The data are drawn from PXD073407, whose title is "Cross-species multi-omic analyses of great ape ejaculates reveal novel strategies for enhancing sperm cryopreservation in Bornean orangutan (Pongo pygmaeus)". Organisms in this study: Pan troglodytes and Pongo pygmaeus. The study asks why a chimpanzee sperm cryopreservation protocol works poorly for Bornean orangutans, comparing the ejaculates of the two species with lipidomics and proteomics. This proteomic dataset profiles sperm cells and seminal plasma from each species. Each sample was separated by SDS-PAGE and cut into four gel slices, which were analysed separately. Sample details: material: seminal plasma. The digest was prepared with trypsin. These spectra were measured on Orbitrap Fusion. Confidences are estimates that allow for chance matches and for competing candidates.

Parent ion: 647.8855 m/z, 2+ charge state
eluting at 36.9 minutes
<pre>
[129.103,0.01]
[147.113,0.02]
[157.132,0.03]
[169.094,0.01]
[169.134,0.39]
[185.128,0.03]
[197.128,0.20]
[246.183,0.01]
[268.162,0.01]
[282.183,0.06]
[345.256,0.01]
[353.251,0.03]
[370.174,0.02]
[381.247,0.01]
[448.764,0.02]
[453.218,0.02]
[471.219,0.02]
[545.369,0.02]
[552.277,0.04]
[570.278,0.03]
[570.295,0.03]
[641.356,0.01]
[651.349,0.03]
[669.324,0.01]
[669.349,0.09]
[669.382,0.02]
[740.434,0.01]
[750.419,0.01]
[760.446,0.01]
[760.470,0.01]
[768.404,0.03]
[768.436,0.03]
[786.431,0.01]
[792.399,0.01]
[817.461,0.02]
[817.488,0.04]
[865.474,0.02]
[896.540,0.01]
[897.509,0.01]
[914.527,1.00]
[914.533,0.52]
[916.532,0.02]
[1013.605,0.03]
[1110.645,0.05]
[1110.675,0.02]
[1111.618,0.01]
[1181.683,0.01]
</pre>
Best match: LAPVPGSQTVVVK
How sure: 0.99
Elemental formula: C59H103N15O17
Theoretical neutral mass: 1293.7656 Da
Bonds covered: 10 of 12
From protein: Podocalyxin (PODXL, A0A2I3S9S7)
Residues: 397-409
Species: Pan troglodytes
Observed mass: 1293.756 Da
Explained peaks:
m/z 914.533: y9
m/z 282.183: b3
m/z 1110.645: y11
m/z 817.488: y8
m/z 570.295: int PGSQTV
m/z 157.132: a2
m/z 1013.605: y10
m/z 185.128: b2
m/z 147.113: y1
m/z 370.174: int PGSQ
m/z 545.369: y5
m/z 448.764: y9-H2O++
m/z 471.219: int PGSQT
m/z 1181.683: y12
m/z 760.446: y7
m/z 129.103: y1-H2O
m/z 246.183: y2
m/z 750.419: b8
m/z 897.509: y9-NH3
m/z 345.256: y3
m/z 381.247: b4